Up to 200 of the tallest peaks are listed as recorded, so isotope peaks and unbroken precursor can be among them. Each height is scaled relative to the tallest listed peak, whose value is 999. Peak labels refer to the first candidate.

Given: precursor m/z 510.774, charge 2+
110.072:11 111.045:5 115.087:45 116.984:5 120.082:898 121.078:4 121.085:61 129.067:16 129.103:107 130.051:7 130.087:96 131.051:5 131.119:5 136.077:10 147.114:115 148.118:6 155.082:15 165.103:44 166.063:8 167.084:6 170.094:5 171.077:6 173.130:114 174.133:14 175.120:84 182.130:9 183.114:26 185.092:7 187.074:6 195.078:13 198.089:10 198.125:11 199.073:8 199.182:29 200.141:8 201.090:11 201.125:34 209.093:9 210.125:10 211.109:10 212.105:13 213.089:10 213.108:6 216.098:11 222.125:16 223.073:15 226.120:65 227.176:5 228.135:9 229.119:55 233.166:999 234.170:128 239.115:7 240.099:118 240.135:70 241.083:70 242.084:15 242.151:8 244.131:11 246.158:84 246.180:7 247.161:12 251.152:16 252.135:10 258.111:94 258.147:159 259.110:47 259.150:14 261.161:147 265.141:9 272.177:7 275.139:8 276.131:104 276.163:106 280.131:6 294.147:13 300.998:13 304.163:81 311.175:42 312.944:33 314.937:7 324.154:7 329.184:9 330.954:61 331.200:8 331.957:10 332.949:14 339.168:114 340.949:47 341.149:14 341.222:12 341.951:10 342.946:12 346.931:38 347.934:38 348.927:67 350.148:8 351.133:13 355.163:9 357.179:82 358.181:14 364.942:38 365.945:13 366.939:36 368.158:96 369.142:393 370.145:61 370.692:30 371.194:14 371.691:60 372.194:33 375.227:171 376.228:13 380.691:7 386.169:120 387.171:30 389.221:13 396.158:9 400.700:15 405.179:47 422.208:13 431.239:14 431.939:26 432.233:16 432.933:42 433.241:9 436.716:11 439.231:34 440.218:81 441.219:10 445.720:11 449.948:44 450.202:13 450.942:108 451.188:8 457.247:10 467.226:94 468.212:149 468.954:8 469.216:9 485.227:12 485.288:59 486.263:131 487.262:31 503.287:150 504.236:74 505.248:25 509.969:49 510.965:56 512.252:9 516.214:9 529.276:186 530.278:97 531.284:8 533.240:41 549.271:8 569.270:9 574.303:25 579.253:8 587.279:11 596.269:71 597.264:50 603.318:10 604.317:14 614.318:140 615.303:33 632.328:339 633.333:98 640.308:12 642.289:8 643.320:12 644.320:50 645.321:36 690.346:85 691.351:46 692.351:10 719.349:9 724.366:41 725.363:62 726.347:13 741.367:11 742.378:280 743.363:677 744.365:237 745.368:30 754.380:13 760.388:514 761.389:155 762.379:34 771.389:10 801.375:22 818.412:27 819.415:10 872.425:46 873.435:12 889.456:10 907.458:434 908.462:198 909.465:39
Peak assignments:
m/z 147.114: y1
m/z 375.227: y3
m/z 503.287: y4
m/z 632.328: y5
m/z 760.388: y6
m/z 907.458: y7
m/z 261.161: b2
m/z 389.221: b3
m/z 129.103: y1-18
m/z 130.087: y1-17
m/z 258.147: y2-18
m/z 486.263: y4-17
m/z 614.318: y5-18
m/z 615.303: y5-17
m/z 742.378: y6-18
m/z 743.363: y6-17
m/z 371.691: y6-18^2
m/z 889.456: y7-18
m/z 445.720: y7-17^2
m/z 233.166: a2
m/z 200.141: int(QV-28)
m/z 201.125: int(VE-28)
m/z 211.109: int(VE-18)
m/z 228.135: int(QV)
m/z 229.119: int(VE)
m/z 240.099: int(QE-18)
m/z 258.111: int(QE)
m/z 339.168: int(EQV-18)
m/z 357.179: int(EQV)
m/z 368.158: int(QEQ-18)
m/z 386.169: int(QEQ)
m/z 387.171: int(FQE-18)
m/z 405.179: int(FQE)
m/z 533.240: int(FQEQ)
m/z 120.082: imm. F
m/z 121.085: imm. F 13C
m/z 148.118: y1 13C
m/z 234.170: a2 13C
m/z 259.150: y2-18 13C
m/z 358.181: int(EQV) 13C
m/z 372.194: y6-18^2 13C
m/z 376.228: y3 13C
m/z 487.262: y4-17 13C
m/z 633.333: y5 13C
m/z 744.365: y6-17 13C
m/z 745.368: y6-17 13C2
m/z 761.389: y6 13C
m/z 908.462: y7 13C
m/z 909.465: y7 13C2
Best candidate: IFQEQVEK
Match confidence: 0.99
Formula: C46H73N11O15
Monoisotopic mass: 1019.5288 Da
Intensity explained: 62%
Order taken from the database: V6-E7

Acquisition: Organism: Homo sapiens. Protease: trypsin. Fragmentation: HCD.